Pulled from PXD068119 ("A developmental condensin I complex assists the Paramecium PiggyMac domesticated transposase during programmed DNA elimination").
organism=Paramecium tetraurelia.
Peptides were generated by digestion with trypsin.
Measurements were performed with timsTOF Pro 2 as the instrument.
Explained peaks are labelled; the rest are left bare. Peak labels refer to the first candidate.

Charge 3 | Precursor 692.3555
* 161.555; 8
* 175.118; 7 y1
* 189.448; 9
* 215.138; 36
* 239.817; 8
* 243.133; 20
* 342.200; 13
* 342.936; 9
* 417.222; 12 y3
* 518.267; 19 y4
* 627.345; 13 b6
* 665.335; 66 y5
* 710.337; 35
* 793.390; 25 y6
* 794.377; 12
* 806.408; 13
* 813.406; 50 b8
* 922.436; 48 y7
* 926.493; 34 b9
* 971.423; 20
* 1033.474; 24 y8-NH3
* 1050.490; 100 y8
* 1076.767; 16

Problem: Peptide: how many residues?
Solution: Peptide length = 18 residues.

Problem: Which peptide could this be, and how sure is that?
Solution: AKENAIDALVQEQFTNQR, confident

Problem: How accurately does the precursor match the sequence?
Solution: That is an error of +0.2 ppm, since the calculated m/z is 692.3554.